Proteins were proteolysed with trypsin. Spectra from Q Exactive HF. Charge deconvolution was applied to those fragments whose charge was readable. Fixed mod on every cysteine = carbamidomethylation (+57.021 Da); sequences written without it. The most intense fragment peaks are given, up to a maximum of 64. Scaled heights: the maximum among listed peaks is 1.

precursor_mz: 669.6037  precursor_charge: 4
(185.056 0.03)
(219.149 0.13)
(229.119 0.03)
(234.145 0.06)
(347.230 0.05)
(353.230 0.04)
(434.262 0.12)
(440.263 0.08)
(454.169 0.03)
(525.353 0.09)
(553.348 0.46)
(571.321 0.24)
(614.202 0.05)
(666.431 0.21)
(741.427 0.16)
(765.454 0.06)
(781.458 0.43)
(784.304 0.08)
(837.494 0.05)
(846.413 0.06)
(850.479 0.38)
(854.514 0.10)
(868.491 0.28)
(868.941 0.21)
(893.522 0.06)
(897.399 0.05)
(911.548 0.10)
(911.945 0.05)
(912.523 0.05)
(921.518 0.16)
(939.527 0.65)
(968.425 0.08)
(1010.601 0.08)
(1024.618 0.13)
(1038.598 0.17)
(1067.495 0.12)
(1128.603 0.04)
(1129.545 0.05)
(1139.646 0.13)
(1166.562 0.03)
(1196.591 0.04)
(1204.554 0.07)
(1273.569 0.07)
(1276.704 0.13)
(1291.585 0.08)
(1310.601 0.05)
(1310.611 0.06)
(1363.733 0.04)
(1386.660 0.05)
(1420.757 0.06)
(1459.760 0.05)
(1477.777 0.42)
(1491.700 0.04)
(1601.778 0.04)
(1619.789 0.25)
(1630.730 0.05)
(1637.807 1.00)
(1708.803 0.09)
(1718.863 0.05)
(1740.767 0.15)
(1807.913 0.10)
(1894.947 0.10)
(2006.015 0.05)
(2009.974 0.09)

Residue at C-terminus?
Lysine (K).

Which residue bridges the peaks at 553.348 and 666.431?
It works out to 113.083, which fits leucine or isoleucine (L/I) (residue mass 113.084).

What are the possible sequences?
RPVSLLDSAVCGGSHDGLLAVHSLSK (0.99)

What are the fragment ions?
y16 (1637.807) | b9 (939.527) | b5 (553.348) | b7 (781.458) | y15 (1477.777) | b8-H2O (850.479) | b8 (868.491) | y16-H2O (1619.789) | y5 (571.321) | b6 (666.431) | y17²⁺ (868.941) | b10 (1038.598) | y7 (741.427) | b9-H2O (921.518) | y10 (1024.618) | y11 (1139.646) | y12 (1276.704) | y4 (434.262) | y8 (854.514) | y19 (1894.947) | y18 (1807.913) | a5 (525.353) | y20 (2009.974) | b17 (1708.803) | a10 (1010.601) | b4 (440.263) | y2 (234.145) | y14 (1420.757) | b20 (2006.015) | y15-H2O (1459.760) | y17-H2O (1718.863) | y3 (347.230) | y13 (1363.733) | b3 (353.230) | int. LD (229.119)

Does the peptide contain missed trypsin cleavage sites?
No missed sites.

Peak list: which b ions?
b3, b4, b5, b6, b7, b8, b9, b10, b17 and b20.

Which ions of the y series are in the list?
y2, y3, y4, y5, y7, y8, y10, y11, y12, y13, y14, y15, y16, y17, y18, y19 and y20.